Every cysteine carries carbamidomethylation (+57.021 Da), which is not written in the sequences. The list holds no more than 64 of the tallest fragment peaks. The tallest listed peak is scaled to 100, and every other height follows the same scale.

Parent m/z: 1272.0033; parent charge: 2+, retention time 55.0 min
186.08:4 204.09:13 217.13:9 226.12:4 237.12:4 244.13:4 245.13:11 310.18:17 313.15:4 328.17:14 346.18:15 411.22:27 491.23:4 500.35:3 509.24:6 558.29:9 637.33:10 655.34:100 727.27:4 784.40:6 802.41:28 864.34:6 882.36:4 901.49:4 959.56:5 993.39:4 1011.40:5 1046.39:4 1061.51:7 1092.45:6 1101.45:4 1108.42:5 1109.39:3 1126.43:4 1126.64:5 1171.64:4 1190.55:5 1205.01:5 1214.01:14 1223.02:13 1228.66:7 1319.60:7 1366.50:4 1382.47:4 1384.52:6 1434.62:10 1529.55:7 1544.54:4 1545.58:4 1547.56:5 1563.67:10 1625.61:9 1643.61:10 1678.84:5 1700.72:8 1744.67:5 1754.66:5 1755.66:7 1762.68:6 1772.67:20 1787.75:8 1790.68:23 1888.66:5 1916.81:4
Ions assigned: 310.18 y2; 411.22 y3; 558.29 y4; 655.34 y5; 802.41 y6; 901.49 y7; 1061.51 y8; 1190.55 y9; 1319.60 y10; 1434.62 y11; 1563.67 y12; 1700.72 y13; 1787.75 y14; 1916.81 y15; 244.13 b2; 1888.66 b15; 637.33 y5-H2O; 784.40 y6-H2O; 1101.45 y18-H3PO4++; 226.12 b2-H2O; 313.15 b3-H3PO4; 882.36 b8-H3PO4; 1011.40 b9-H3PO4; 1126.43 b10-H3PO4; 1384.52 b12-H3PO4; 1544.54 b13-H3PO4; 1643.61 b14-H3PO4; 1790.68 b15-H3PO4; 1108.42 b18-H2O++; 1223.02 p-H3PO4++; 217.13 internal FP-CO; 245.13 internal FP; 328.17 internal PFT-H2O; 346.18 internal PFT; 509.24 internal PFTY
Shortlist:
1) DKS[Phospho]SEESHEDEECVFPFTYK 80%
2) DKSS[Phospho]EESHEDEECVFPFTYK 15%
Too few site-determining ions to place the modification firmly.
Protein's organism: Ovis aries | Observed mass: 2541.992 Da

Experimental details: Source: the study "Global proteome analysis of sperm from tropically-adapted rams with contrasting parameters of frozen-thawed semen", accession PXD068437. Sample origin: Ovis aries. Sample conditions: strain: hair sheep. Protein digestion was performed with trypsin. Analysis was carried out on Q Exactive Plus.